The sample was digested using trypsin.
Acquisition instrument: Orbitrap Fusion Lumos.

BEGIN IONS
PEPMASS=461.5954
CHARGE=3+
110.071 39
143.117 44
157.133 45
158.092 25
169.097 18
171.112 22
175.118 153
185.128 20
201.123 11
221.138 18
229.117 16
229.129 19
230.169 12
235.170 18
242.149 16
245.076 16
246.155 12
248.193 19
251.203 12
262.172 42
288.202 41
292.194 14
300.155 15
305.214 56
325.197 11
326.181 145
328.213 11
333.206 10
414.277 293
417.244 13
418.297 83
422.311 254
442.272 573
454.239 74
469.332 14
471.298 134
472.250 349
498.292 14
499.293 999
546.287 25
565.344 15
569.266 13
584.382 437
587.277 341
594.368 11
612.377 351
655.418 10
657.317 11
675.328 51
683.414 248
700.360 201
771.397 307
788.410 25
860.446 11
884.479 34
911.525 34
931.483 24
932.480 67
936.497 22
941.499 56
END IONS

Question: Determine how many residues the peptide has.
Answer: It contains 10 residues.

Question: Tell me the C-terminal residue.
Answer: Residue: arginine (R).

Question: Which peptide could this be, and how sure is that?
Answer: (+304.21)-HGLALDEPAR
Confidence: very strong

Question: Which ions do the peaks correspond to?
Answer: {"imm(H)": 110.071, "internal GL-CO": 143.117, "internal LA-CO": 157.133, "y1-NH3": 158.092, "internal PA": 169.097, "internal GL": 171.112, "y1": 175.118, "internal LA": 185.128, "internal LD-CO": 201.123, "internal LD": 229.117, "y2-NH3": 229.129, "internal GLA": 242.149, "internal DE": 245.076, "y2": 246.155, "internal ALD": 300.155, "whole tag": 305.214, "y3-H2O": 325.197, "y3-NH3": 326.181, "b4-H2O^2+": 333.206, "a1": 414.277, "b1": 442.272, "y4-H2O": 454.239, "a2": 471.298, "y4": 472.250, "b2": 499.293, "y5-H2O": 569.266, "a3": 584.382, "y5": 587.277, "b3-H2O": 594.368, "b3": 612.377, "a4": 655.418, "b4": 683.414, "y6": 700.360, "y7": 771.397, "y8": 884.479, "b6": 911.525, "y9": 941.499}

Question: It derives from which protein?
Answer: Isoform 1 of Muscular LMNA-interacting protein (Mlip, Q5FW52-1), residues 152 to 161.

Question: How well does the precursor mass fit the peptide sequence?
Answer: The error is +0.4 ppm relative to the theoretical m/z of 461.5952.